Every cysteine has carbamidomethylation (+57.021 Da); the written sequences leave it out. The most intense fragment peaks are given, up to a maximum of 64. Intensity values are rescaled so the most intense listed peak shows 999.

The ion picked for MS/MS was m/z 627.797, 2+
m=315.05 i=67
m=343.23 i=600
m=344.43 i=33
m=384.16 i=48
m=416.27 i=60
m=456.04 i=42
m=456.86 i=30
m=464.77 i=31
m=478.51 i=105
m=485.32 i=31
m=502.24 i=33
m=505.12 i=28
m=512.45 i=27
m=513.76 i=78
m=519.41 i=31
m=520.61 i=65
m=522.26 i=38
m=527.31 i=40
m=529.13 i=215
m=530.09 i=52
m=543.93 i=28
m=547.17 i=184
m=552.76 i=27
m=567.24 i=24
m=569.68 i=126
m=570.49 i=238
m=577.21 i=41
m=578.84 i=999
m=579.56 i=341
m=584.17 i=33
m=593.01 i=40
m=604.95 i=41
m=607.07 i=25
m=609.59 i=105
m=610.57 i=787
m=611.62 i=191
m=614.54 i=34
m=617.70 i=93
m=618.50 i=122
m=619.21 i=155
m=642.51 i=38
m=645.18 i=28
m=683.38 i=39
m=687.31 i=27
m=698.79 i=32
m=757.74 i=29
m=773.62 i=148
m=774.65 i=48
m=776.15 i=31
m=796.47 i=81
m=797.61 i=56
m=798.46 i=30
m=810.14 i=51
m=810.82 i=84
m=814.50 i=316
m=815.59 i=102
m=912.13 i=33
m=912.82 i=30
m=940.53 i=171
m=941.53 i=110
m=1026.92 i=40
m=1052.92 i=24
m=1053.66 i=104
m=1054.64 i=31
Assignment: NSLS(ph)YPGLPAR (confidence 99%)
Modified residues: phosphorylation on S4
Chemical formula: C52H84N15O19P
Intensity explained: 56%
Backbone bonds with an ion: 5 of 10
Measured neutral mass: 1253.579 Da
Order not shown by the fragments: N1-S2, P6-L8, P9-R11
Fragment assignments: y3 at 343.23; y6 at 610.57; y7 at 773.62; y8 at 940.53; y9 at 1053.66; y9-H3PO4^2+ at 478.51; b4-H3PO4 at 384.16; b8-H3PO4 at 814.50; prec-H3PO4^2+ at 578.84; prec-H2O^2+ at 619.21; y6 M+1 at 611.62; y7 M+1 at 774.65; b8-H3PO4 M+1 at 815.59; y8 M+1 at 941.53; y9 M+1 at 1054.64

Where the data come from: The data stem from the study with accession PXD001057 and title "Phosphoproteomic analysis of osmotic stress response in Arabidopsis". The analysed material came from Arabidopsis thaliana. The sample: strain: Columbia-0; genotype: wild type; time: 10 d growth, 5 min treatment; medium: modified Murashige and Skoog liquid medium with 1% sucrose; extract: soluble fraction, phosphopeptides enriched by TiO2; fraction: SCX fraction 5. Which instrument? LTQ Orbitrap. MS2 resolution: low (0.5 m/z tolerance).